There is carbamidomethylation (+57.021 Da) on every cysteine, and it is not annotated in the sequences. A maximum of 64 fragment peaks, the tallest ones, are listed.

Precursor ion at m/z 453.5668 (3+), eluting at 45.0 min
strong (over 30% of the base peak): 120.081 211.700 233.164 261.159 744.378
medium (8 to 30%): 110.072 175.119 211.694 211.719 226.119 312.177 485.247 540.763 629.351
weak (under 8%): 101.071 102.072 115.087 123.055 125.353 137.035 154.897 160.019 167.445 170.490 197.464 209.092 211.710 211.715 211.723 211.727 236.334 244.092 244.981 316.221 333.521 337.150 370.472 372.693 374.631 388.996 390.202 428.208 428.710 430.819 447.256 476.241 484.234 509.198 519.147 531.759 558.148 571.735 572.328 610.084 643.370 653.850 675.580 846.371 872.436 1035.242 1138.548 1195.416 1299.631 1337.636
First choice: FLEPQN(deam)GFLHR
Probability correct: 0.99
Other candidates: -
Modified residues: deamidation on N6
Calculated monoisotopic mass: 1357.6779 Da
Matched intensity: 57%
Backbone bonds with an ion: 8 of 10
Order not shown by the fragments: F1-L2, F8-L9
Ions assigned: 101.071 is imm Q | 110.072 is imm H | 120.081 is imm F | 175.119 is y1 | 226.119 is internal PQ | 233.164 is a2 | 244.092 is internal QN(deam) | 261.159 is b2 | 312.177 is y2 | 372.693 is y6²⁺ | 390.202 is b3 | 428.208 is y7-NH3²⁺ | 485.247 is y8²⁺ | 540.763 is y9-H2O²⁺ | 572.328 is y4 | 629.351 is y5 | 744.378 is y6 | 872.436 is y7

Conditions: The analysed material came from Homo sapiens. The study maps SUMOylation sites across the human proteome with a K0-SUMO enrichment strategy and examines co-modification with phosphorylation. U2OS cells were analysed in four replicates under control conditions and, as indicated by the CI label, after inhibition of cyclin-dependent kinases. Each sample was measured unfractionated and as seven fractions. Recorded for this sample: strain: U2OS; material: cells; extract: SUMO-modified peptides enriched; method: Q Exactive HF, fractionated; fraction: fraction 3. Ions fragmented via HCD.